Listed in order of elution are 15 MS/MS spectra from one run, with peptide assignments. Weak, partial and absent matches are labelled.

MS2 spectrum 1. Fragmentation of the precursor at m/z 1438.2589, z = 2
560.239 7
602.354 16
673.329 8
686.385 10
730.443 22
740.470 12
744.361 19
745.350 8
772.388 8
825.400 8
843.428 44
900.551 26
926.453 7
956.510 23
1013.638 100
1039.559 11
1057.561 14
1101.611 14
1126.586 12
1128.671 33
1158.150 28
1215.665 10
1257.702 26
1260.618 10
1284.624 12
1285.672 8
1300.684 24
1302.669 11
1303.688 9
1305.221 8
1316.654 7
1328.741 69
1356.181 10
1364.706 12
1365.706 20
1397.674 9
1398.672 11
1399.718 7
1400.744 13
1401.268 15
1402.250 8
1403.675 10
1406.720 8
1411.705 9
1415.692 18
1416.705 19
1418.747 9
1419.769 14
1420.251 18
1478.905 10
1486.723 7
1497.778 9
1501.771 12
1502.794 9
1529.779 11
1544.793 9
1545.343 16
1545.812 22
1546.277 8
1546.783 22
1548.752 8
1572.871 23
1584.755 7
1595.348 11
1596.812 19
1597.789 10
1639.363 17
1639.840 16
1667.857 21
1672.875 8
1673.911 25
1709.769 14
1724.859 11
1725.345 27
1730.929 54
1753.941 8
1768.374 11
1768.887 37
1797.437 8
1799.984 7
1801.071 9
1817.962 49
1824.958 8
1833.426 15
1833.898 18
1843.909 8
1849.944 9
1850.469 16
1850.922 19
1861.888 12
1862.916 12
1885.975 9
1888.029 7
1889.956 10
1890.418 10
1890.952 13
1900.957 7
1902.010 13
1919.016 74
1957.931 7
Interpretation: not identified
Observed mass: 2874.503 Da

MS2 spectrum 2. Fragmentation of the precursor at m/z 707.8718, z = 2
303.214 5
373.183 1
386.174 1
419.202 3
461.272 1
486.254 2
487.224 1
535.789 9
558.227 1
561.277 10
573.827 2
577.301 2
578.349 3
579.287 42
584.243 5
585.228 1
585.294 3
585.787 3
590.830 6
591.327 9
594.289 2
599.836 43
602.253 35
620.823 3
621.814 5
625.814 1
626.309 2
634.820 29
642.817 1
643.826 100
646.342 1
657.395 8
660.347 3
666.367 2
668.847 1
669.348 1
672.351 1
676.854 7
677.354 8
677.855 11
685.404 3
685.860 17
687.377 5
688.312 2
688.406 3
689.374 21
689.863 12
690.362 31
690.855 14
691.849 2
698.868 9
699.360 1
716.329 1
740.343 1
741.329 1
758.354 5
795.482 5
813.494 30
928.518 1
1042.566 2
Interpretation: TDRNDRPVSQVK (prob. 99%)
Mods: none
Monoisotopic mass: 1413.7324 Da
Share of listed intensity explained: 37%
Bonds covered: 7 of 11
Observed mass: 1413.729 Da
Fragment annotation: 373.183 b3; 419.202 b7-H2O^2+; 461.272 y4; 487.224 b4; 584.243 b5-H2O; 585.228 b5-NH3; 590.830 y10-H2O^2+; 591.327 y10-NH3^2+; 599.836 y10^2+; 602.253 b5; 625.814 b11-H2O^2+; 626.309 b11-NH3^2+; 634.820 b11^2+; 657.395 y6; 698.868 precursor-H2O^2+; 699.360 precursor-NH3^2+; 740.343 b6-H2O; 741.329 b6-NH3; 758.354 b6; 795.482 y7-H2O; 813.494 y7; 928.518 y8; 1042.566 y9

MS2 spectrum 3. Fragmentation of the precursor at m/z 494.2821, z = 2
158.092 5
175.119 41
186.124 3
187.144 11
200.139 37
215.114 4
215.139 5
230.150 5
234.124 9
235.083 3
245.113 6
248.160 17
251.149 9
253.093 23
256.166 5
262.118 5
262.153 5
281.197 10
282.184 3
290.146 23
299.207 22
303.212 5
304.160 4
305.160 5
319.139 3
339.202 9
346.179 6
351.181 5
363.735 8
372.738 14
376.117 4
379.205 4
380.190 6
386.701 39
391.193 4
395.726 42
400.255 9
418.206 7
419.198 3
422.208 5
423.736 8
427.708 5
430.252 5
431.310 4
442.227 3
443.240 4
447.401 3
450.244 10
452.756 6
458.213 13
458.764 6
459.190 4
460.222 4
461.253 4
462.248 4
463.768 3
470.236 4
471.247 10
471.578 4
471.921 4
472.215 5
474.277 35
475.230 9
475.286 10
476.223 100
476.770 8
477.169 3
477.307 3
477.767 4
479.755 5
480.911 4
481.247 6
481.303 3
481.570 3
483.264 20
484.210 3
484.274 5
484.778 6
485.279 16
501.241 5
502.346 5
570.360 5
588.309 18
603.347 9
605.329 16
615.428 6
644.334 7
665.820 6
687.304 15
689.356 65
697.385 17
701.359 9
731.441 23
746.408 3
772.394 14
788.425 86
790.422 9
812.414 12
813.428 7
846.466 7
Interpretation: unassigned
Observed mass: 986.550 Da

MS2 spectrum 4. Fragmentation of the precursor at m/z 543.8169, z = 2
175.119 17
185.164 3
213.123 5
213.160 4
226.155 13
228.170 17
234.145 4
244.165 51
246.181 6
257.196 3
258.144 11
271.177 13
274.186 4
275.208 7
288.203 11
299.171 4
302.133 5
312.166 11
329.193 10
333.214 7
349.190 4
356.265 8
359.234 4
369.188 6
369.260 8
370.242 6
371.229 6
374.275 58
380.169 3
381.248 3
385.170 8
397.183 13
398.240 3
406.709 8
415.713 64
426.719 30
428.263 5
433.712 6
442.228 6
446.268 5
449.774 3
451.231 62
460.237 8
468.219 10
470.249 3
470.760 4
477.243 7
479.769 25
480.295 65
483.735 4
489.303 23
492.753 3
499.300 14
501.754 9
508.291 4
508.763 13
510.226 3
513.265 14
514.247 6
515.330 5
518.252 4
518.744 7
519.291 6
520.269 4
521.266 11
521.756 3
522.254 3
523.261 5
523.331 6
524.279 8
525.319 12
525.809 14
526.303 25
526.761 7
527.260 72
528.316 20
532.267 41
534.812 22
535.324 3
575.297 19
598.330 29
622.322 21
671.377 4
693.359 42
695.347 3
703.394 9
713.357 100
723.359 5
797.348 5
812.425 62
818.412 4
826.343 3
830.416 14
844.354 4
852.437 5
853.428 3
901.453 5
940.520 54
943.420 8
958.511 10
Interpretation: RIVNDDVKK (prob. 60%)
Observed mass: 1085.619 Da
Fragment annotation: 257.196 y2-H2O; 275.208 y2; 356.265 y3-H2O; 369.260 b3; 374.275 y3; 442.228 int. IVND; 470.760 b8^2+; 489.303 y4; 534.812 precursor-H2O^2+; 598.330 b5; 695.347 b6-H2O; 713.357 b6; 812.425 b7; 940.520 b8

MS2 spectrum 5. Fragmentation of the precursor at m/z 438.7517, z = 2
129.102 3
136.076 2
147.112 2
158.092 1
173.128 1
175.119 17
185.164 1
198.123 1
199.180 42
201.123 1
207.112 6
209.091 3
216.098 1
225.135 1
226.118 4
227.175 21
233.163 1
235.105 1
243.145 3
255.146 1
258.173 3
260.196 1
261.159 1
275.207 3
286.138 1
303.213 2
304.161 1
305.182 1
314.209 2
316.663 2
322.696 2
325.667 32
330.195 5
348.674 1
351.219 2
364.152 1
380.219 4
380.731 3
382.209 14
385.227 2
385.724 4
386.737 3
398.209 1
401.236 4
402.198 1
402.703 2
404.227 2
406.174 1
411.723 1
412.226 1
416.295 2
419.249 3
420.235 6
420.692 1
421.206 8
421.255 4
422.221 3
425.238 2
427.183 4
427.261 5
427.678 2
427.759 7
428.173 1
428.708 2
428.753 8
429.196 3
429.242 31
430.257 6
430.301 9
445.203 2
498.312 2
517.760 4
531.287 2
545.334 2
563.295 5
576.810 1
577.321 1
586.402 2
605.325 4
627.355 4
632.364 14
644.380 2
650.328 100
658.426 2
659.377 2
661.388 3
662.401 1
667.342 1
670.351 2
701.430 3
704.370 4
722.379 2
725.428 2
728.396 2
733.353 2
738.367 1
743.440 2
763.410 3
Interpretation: IISEMKR (prob. 15%); alternatively LLSEMKR (prob. 15%)
Observed mass: 875.489 Da
Fragment annotation for the leading candidate: 158.092 y1-NH3; 173.128 int. IS-CO; 175.119 y1; 199.180 a2; 201.123 int. IS; 227.175 b2; 303.213 y2; 314.209 b3; 316.663 y5-H2O^2+; 325.667 y5^2+; 382.209 y6^2+; 425.238 b4-H2O; 563.295 y4; 650.328 y5; 763.410 y6

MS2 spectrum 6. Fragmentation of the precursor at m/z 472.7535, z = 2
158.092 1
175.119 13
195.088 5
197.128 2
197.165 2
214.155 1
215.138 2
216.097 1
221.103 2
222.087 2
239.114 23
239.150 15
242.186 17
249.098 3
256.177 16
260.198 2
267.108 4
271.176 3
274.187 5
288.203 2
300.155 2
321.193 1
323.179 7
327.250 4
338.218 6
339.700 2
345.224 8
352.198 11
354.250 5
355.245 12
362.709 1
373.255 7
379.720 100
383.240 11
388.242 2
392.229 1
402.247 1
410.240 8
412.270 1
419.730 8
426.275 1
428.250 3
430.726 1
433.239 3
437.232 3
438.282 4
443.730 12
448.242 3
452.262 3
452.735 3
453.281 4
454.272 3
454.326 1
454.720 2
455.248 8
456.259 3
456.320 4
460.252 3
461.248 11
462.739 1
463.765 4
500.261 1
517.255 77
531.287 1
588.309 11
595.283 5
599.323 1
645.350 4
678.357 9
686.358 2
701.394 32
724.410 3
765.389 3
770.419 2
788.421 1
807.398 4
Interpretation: ADLKPGGMR (prob. 60%)
Observed mass: 943.492 Da
Fragment annotation: 158.092 y1-NH3; 175.119 y1; 300.155 b3; 323.179 y6^2+; 379.720 y7^2+; 410.240 b4-H2O; 428.250 b4; 437.232 y8^2+; 517.255 y5; 645.350 y6

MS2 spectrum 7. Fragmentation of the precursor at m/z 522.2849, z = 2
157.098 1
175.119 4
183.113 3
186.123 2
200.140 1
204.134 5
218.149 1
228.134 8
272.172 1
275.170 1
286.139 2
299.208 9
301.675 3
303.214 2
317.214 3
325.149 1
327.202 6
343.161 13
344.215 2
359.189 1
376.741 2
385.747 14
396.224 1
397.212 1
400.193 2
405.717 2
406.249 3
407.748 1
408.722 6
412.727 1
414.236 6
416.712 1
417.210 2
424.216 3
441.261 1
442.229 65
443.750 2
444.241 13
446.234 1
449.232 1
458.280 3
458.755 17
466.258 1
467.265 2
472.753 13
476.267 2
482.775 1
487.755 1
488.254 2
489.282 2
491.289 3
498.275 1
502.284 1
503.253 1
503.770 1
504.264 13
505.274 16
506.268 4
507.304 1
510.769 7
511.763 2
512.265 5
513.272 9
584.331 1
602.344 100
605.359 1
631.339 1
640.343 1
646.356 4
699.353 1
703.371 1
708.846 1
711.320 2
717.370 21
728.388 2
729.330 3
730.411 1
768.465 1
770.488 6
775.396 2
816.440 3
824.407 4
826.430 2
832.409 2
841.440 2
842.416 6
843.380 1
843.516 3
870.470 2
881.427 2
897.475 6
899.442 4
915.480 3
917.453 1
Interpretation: VGAVDPAMRK (prob. 90%)
Mods: none
Monoisotopic mass: 1042.5593 Da
Share of listed intensity explained: 56%
Bonds covered: 7 of 9
Observed mass: 1042.555 Da
Fragment annotation: 157.098 b2; 200.140 a3; 228.134 b3; 286.139 int. AVD; 299.208 a4; 301.675 y5^2+; 303.214 y2; 327.202 b4; 343.161 int. GAVD; 359.189 y6^2+; 408.722 y7^2+; 414.236 a5; 424.216 b5-H2O; 442.229 b5; 444.241 y8^2+; 449.232 b9^2+; 472.753 y9^2+; 602.344 y5; 699.353 y6-H2O; 717.370 y6; 816.440 y7

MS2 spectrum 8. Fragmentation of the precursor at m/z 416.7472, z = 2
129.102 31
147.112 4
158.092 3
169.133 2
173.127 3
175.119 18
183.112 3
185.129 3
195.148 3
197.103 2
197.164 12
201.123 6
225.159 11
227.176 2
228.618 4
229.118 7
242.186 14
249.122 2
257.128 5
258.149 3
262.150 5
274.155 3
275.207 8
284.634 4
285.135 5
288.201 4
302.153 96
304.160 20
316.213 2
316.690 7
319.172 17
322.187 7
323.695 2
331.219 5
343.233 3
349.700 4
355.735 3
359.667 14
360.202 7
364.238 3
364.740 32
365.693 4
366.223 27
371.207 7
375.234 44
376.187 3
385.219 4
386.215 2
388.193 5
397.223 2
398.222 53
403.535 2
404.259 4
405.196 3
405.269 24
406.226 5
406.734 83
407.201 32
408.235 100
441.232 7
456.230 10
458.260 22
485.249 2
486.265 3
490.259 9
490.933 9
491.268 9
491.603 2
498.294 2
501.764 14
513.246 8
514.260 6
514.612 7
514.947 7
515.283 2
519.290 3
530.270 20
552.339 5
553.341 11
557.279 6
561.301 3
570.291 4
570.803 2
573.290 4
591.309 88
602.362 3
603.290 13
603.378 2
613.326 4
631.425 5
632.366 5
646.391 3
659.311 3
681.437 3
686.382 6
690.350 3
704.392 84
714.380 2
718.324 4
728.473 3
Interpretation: KLTDISR (prob. 95%)
Mods: none
Monoisotopic mass: 831.4814 Da
Share of listed intensity explained: 34%
Bonds covered: 6 of 6
Observed mass: 831.480 Da
Fragment annotation: 158.092 y1-NH3; 175.119 y1; 225.159 b2-NH3; 242.186 b2; 262.150 y2; 343.233 b3; 375.234 y3; 408.235 precursor-NH3^2+; 441.232 b4-NH3; 458.260 b4; 490.259 y4; 591.309 y5; 686.382 y6-H2O; 704.392 y6

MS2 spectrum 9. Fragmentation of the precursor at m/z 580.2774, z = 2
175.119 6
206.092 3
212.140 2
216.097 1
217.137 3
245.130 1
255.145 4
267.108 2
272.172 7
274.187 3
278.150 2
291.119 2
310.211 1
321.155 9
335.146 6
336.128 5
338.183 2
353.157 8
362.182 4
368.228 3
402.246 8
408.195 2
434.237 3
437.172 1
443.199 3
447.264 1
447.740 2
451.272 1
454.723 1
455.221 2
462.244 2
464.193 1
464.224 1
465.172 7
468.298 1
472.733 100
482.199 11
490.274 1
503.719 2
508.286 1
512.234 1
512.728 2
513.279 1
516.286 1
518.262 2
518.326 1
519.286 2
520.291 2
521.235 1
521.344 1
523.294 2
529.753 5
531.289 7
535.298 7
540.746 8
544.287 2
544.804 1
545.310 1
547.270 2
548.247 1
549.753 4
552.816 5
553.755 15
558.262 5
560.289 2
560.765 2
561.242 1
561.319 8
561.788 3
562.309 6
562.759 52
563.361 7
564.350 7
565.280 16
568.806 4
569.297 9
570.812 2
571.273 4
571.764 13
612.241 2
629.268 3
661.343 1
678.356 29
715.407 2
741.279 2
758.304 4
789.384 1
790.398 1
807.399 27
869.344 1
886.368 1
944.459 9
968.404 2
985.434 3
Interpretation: no peptide assigned
Observed mass: 1158.540 Da

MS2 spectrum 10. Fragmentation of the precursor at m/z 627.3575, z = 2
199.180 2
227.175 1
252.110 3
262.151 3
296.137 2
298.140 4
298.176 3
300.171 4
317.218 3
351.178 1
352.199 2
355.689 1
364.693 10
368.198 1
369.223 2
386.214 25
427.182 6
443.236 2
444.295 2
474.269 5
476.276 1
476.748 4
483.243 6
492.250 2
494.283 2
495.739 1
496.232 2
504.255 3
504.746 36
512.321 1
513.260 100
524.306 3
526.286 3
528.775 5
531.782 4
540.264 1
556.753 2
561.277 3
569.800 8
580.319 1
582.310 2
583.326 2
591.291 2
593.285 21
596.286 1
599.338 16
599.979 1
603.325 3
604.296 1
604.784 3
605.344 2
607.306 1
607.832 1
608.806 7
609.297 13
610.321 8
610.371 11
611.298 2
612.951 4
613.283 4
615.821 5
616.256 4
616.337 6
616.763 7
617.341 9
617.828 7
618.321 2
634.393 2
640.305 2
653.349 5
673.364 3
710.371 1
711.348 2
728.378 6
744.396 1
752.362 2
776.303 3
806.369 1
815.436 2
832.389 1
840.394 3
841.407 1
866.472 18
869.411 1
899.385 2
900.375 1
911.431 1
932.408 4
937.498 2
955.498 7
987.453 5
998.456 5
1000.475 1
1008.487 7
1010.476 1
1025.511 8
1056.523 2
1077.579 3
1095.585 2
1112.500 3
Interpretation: no peptide assigned
Observed mass: 1252.700 Da

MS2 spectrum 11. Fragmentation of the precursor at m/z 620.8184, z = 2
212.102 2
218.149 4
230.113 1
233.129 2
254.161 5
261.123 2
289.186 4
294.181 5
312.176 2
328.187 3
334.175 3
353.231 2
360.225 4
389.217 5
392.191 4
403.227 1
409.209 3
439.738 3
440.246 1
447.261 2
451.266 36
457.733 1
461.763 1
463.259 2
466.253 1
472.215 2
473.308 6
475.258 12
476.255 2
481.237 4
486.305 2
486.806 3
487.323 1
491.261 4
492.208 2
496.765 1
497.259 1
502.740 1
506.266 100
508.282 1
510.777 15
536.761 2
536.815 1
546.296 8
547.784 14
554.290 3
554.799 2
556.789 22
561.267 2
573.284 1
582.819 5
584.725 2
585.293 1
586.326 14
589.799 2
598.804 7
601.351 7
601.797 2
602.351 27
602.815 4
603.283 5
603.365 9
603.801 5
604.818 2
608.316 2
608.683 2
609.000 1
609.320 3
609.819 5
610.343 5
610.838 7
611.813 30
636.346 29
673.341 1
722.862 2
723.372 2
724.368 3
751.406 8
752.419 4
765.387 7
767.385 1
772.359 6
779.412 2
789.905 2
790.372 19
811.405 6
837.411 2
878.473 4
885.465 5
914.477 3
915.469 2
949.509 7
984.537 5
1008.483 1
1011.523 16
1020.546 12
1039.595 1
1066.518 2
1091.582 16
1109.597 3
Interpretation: GATPYKGDYIR (prob. 85%)
Mods: none
Monoisotopic mass: 1239.6248 Da
Share of listed intensity explained: 43%
Bonds covered: 6 of 10
Observed mass: 1239.622 Da
Fragment annotation: 212.102 b3-H2O; 230.113 b3; 233.129 int. PY-CO; 261.123 int. PY; 389.217 int. PYK; 451.266 y3; 472.215 b5-H2O; 497.259 y8-H2O^2+; 506.266 y8^2+; 547.784 y9-H2O^2+; 556.789 y9^2+; 561.267 int. PYKGD; 611.813 precursor-H2O^2+; 751.406 y6; 772.359 b8-H2O; 790.372 b8; 914.477 y7; 1011.523 y8; 1066.518 b10

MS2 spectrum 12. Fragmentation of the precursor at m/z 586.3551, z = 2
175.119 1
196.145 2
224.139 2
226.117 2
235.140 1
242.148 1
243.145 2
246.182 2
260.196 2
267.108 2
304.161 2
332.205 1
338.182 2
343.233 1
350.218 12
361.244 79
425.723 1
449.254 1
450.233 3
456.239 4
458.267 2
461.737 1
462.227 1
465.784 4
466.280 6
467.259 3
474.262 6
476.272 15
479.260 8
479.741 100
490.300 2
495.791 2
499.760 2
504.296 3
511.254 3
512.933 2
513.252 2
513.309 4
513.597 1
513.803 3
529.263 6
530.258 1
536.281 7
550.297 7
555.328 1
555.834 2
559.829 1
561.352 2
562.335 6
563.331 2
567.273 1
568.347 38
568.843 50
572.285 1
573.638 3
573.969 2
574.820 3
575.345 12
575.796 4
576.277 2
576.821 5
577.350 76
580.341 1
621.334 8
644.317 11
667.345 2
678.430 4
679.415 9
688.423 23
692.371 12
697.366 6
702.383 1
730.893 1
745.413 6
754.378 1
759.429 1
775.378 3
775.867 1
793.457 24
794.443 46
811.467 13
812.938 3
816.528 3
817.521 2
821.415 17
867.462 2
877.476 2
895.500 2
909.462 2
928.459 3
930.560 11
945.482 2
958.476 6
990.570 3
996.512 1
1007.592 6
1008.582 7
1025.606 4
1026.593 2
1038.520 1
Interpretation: QLNKLVDTIK (prob. 99%)
Mods: none
Monoisotopic mass: 1170.6972 Da
Share of listed intensity explained: 47%
Bonds covered: 8 of 9
Observed mass: 1170.696 Da
Fragment annotation: 224.139 b2-H2O; 242.148 b2; 243.145 int. NK; 260.196 y2; 338.182 b3-H2O; 343.233 y3-H2O; 361.244 y3; 465.784 y8^2+; 466.280 b4-H2O; 467.259 b4-NH3; 476.272 y4; 504.296 b9-H2O^2+; 513.309 b9^2+; 575.345 y5; 577.350 precursor-H2O^2+; 580.341 b5-NH3; 678.430 b6-H2O; 679.415 b6-NH3; 688.423 y6; 793.457 b7-H2O; 794.443 b7-NH3; 811.467 b7; 816.528 y7; 930.560 y8; 1007.592 b9-H2O; 1008.582 b9-NH3; 1025.606 b9

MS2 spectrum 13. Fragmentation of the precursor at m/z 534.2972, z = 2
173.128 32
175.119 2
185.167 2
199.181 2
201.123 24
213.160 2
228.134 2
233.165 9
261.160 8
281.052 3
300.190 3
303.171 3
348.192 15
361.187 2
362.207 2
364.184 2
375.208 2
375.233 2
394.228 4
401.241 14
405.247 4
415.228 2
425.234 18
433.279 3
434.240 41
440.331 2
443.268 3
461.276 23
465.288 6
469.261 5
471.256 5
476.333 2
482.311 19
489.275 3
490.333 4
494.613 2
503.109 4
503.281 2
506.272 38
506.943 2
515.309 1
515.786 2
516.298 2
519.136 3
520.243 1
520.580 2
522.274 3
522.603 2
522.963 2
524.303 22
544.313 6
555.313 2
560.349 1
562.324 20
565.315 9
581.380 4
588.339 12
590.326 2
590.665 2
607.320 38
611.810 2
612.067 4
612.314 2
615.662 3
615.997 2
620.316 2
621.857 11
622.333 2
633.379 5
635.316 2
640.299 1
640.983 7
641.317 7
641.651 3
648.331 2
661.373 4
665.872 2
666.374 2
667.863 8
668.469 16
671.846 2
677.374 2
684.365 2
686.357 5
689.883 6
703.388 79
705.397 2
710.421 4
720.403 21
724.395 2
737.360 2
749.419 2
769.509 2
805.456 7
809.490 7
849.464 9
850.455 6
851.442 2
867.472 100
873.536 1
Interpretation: TVFLTPFSR (prob. 75%)
Observed mass: 1066.580 Da
Fragment annotation: 173.128 a2; 175.119 y1; 201.123 b2; 233.165 int. FL-CO; 261.160 int. FL; 348.192 b3; 362.207 int. FLT; 425.234 y7-H2O^2+; 433.279 a4; 434.240 y7^2+; 443.268 b4-H2O; 461.276 b4; 506.272 y4; 544.313 b5-H2O; 562.324 b5; 607.320 y5; 720.403 y6; 849.464 y7-H2O; 867.472 y7

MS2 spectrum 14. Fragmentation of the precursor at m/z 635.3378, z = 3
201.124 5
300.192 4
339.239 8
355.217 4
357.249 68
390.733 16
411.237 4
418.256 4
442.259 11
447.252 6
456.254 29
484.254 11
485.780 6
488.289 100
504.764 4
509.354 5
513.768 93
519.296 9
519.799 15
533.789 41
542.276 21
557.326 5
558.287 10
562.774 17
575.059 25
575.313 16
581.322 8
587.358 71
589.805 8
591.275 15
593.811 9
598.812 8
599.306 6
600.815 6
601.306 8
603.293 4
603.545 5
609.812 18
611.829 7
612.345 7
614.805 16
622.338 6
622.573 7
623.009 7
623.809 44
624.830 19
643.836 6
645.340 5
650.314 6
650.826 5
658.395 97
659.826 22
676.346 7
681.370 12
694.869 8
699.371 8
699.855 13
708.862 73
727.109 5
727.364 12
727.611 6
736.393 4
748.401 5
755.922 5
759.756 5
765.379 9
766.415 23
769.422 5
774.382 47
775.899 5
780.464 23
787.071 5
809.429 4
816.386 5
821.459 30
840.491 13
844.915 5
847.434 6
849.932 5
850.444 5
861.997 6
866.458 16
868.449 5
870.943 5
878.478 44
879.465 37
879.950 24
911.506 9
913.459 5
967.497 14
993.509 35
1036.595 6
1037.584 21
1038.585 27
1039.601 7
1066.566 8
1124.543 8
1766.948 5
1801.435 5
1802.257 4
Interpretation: unassigned
Observed mass: 1902.992 Da

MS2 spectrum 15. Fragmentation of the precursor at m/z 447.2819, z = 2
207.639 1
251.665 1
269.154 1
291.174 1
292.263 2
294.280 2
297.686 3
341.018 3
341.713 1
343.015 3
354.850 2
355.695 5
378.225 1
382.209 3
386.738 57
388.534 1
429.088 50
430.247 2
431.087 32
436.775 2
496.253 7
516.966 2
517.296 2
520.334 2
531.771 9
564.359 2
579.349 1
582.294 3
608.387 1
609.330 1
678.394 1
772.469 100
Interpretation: unidentified
Observed mass: 892.549 Da

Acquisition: Conditions of this sample: organism: acid mine drainage microbial community; material: biofilm; time: time point 0; setting: laboratory bioreactor, 40 °C, aerobic. Protease for the digest: trypsin. Instrument: LTQ Orbitrap Velos; fragmentation: CID.